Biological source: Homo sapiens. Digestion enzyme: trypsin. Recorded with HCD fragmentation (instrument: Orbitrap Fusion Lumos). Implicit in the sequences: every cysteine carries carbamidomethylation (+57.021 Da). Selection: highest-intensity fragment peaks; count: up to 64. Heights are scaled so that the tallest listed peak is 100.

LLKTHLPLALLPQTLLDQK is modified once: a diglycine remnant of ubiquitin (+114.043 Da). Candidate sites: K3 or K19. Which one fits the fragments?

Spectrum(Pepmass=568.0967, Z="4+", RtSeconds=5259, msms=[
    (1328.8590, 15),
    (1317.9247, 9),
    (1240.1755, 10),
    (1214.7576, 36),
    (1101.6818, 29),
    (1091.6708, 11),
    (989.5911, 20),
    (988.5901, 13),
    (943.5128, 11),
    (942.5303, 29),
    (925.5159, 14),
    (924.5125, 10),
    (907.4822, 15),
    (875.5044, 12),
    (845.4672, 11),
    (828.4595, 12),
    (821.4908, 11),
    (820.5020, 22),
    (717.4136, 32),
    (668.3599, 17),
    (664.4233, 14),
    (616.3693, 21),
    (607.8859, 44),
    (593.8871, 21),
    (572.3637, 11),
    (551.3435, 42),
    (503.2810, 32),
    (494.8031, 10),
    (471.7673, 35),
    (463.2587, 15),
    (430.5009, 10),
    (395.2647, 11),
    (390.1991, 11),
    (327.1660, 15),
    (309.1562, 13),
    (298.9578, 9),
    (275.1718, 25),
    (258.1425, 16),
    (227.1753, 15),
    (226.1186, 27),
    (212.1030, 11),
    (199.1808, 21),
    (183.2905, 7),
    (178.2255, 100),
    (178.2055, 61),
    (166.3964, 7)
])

Answer: K3 (LLK[GG]THLPLALLPQTLLDQK). The ion evidence from b9^2+ at 551.3435, b10^2+ at 607.8859 and b10 at 1214.7576 matches a modified K3 and not a modification on K19.

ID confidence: high
Fragment matches: a2 = 199.1808, internal PQ = 226.1186, b2 = 227.1753, y2-NH3 = 258.1425, y2 = 275.1718, internal PQT-H2O = 309.1562, internal PQT = 327.1660, y3 = 390.1991, internal LPLA = 395.2647, y8-NH3^2+ = 463.2587, y8^2+ = 471.7673, y4 = 503.2810, b9^2+ = 551.3435, b10^2+ = 607.8859, y5 = 616.3693, b11^2+ = 664.4233, internal PQTLLD = 668.3599, y6 = 717.4136, b6 = 820.5020, y7-NH3 = 828.4595, y7 = 845.4672, y8-H2O = 924.5125, y8 = 942.5303, b17-NH3^2+ = 989.5911, b9 = 1101.6818, b10 = 1214.7576